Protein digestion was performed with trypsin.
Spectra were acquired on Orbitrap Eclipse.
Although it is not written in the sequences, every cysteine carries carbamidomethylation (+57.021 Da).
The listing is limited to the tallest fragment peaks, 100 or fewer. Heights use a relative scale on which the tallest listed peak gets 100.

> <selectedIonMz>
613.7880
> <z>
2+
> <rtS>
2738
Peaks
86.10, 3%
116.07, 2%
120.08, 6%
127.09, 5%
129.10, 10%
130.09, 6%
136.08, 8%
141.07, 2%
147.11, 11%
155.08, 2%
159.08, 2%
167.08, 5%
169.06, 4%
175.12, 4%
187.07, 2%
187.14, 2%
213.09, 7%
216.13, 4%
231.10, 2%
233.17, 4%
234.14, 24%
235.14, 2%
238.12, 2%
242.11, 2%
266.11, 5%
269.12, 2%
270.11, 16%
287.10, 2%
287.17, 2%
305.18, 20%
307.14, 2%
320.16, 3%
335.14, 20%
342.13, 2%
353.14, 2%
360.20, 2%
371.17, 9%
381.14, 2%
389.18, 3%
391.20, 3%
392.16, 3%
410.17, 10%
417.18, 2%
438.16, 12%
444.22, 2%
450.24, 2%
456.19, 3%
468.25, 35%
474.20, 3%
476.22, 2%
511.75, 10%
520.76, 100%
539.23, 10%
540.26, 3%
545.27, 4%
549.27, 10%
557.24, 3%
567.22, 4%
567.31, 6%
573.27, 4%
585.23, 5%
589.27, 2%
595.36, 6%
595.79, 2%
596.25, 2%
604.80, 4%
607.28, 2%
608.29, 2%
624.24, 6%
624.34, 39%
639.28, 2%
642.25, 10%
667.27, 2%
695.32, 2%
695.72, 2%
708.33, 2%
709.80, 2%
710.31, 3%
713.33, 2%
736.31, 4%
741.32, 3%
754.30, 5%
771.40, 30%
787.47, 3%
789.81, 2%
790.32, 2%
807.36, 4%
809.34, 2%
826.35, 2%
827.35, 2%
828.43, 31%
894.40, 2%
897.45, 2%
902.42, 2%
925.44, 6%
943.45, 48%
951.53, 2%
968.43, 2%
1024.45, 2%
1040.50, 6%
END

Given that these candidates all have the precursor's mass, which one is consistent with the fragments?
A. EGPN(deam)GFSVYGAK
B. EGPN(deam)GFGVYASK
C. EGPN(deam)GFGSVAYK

B, i.e. EGPN(deam)GFGVYASK.

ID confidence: 99%
Peaks accounted for:
- 120.08: immonium F
- 127.09: GP-CO internal
- 129.10: y1-H2O
- 130.09: y1-NH3
- 136.08: immonium Y
- 147.11: y1
- 155.08: GP internal
- 159.08: a2
- 169.06: b2-H2O
- 187.07: b2
- 213.09: PN(deam) internal
- 216.13: y2-H2O
- 234.14: y2
- 266.11: b3-H2O
- 270.11: GPN(deam) internal
- 287.17: y3-H2O
- 305.18: y3
- 320.16: GVY internal
- 381.14: b4-H2O
- 391.20: GVYA internal
- 417.18: PN(deam)GF internal
- 438.16: b5-H2O
- 450.24: y4-H2O
- 468.25: y4
- 474.20: PN(deam)GFG internal
- 511.75: y10-H2O^2
- 520.76: y10^2
- 540.26: y11-H2O^2
- 549.27: y11^2
- 567.31: y5
- 573.27: PN(deam)GFGV internal
- 585.23: b6-H2O
- 624.34: y6
- 642.25: b7-H2O
- 741.32: b8-H2O
- 771.40: y7
- 828.43: y8
- 925.44: y9-H2O
- 943.45: y9
- 1040.50: y10